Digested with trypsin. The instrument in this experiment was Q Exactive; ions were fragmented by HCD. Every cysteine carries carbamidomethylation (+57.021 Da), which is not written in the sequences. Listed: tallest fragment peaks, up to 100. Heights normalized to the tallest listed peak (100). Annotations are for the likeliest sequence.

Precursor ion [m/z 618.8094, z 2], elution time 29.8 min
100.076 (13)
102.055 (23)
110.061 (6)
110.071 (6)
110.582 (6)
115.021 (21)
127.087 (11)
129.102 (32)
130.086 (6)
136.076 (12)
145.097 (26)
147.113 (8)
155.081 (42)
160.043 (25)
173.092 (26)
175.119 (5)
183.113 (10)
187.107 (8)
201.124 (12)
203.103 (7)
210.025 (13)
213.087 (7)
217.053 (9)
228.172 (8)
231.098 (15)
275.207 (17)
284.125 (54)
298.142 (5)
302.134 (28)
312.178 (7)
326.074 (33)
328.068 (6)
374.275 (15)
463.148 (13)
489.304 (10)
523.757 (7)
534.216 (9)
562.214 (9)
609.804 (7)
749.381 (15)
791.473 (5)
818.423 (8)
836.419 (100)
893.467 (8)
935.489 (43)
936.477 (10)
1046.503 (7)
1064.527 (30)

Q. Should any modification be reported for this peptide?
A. No, nothing to report.

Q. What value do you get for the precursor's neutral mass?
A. From (m/z − 1.00728) × 2 we get 1235.604 Da.

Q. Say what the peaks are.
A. 147.11 = y1 +K, 275.21 = y2 +K, 374.28 = y3 +V, 489.30 = y4 +D, 749.38 = y6 +ME, 836.42 = y7 +S, 935.49 = y8 +V, 1064.53 = y9 +E, 173.09 = b2 +AT, 302.13 = b3 +E, 129.10 = y1-H2O, 130.09 = y1-NH3, 523.76 = y9-H2O^2, 155.08 = b2-H2O, 284.13 = b3-H2O, 145.10 = a2, 609.80 = prec-H2O^2, 187.11 = int VS, 203.10 = int TE-CO, 213.09 = int TE-H2O, 228.17 = int VK, 231.10 = int TE, 463.15 = int SMED, 102.06 = immonium E

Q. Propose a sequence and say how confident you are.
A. ATEVSMEDVKK (confidence 99%)

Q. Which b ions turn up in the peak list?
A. b2 and b3.